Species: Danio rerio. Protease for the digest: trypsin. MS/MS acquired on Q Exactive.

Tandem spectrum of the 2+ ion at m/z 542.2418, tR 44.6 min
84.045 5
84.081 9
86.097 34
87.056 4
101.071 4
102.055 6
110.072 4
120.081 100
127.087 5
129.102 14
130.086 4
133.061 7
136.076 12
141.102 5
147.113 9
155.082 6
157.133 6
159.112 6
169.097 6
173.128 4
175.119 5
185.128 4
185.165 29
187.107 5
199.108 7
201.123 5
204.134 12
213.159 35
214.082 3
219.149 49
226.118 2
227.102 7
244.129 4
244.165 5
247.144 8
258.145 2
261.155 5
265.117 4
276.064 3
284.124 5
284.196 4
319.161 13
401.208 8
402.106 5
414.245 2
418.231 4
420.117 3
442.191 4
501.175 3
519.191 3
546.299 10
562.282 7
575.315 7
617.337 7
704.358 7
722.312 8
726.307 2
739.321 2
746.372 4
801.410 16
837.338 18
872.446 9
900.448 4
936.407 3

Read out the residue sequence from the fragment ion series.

The 2+ precursor at m/z 542.2418 corresponds to a neutral mass of 1082.469 Da.

y series, read from the C-terminus, beginning at water plus a proton (19.018):
y1 147.113: +128.095 = K
y2 204.134: +57.021 = G
y3 319.161: +115.027 = D
y4 418.231: +99.070 = V
y6 562.282: +144.051 = a mass that would fit G + S
y7 722.312: +160.030 = C(+57.02)
y8 837.338: +115.026 = D
y9 936.407: +99.069 = V
Spacing between the final y ion and MH+: 147.07 = F

Putting the steps together: FVDC(+57.02)(144.051 Da)VDGK. This is not a full sequence.

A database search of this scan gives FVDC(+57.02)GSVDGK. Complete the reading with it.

144.051 = GS (calculated 144.053)
Total: 1082.470 Da calculated, 1082.469 Da from the precursor.

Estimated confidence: 99%
Peak assignments:
Imm-K-NH3: 84.08
Imm-F: 120.08
y1-H2O: 129.10
y1-NH3: 130.09
y1: 147.11
y2-NH3: 187.11
y2: 204.13
a2: 219.15
y5-H2O(2+): 244.13
b2: 247.14
DC(+57.02) internal: 276.06
y3: 319.16
y4: 418.23
DC(+57.02)GS internal: 420.12
y6: 562.28
y7: 722.31
y8: 837.34
y9: 936.41